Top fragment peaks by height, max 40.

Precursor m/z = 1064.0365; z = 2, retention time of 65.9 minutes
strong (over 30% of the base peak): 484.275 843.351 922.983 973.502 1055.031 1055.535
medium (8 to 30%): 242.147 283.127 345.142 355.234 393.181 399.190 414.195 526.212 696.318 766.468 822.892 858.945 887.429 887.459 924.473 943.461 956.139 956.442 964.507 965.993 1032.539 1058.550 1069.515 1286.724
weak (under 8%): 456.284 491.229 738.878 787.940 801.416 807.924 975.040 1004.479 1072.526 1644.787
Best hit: LQLEPGKEYLIM(ox)GLDGATY [99%]
Elemental formula: C96H151N21O31S; Monoisotopic mass: 2126.0606 Da; Order not fixed by the main ion series: L1-Q2, P5-Y9, G13-L14
Assigned peaks:
283.13  y2
526.21  y5
696.32  y7
843.35  y8
956.44  y9
1069.52  y10
943.46  y17(2+)
242.15  b2
355.23  b3
484.28  b4
1058.55  b9
858.95  b15(2+)
887.46  b16(2+)
922.98  b17(2+)
973.50  b18(2+)
393.18  y4-H2O
964.51  b18-H2O(2+)
456.28  a4
1055.03  precursor-H2O(2+)
1055.54  precursor-NH3(2+)
345.14  DGAT internal

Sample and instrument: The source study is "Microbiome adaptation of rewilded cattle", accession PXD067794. Sample species: Bos taurus. Sample conditions: material: feces; setting: rewilded free-ranging herd, forest and coastal foraging; extract: microbial cell protein, in-gel tryptic digest. For digestion, trypsin was used. Data acquired on timsTOF Pro.